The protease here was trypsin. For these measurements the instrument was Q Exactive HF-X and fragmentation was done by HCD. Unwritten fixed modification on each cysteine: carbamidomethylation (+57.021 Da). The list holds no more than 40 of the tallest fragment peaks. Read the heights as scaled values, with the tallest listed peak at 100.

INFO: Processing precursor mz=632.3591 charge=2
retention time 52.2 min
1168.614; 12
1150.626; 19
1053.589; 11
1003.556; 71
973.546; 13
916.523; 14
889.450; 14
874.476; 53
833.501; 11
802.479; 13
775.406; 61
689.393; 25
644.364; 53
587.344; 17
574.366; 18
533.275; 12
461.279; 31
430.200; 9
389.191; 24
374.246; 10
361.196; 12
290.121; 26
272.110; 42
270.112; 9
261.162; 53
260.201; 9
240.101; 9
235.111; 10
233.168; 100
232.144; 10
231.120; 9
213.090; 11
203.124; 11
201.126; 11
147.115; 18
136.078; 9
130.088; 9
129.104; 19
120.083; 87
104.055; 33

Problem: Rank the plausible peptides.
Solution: IFSNLDISLNK
Reliability: confident, 99%

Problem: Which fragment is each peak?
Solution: 120.08 [imm. F] | 129.10 [y1-H2O] | 130.09 [y1-NH3] | 147.12 [y1] | 201.13 [internal IS] | 233.17 [a2] | 235.11 [internal FS] | 261.16 [b2] | 374.25 [y3] | 430.20 [internal SNLD] | 461.28 [y4] | 574.37 [y5] | 689.39 [y6] | 802.48 [y7] | 916.52 [y8] | 1003.56 [b9] | 1150.63 [y10]
Probable co-eluting peptide: ASMVVMGPMLAR [z=2] - 290.12 [b3] | 389.19 [b4] | 587.34 [y5] | 644.36 [y6] | 775.41 [y7] | 874.48 [y8] | 973.55 [y9]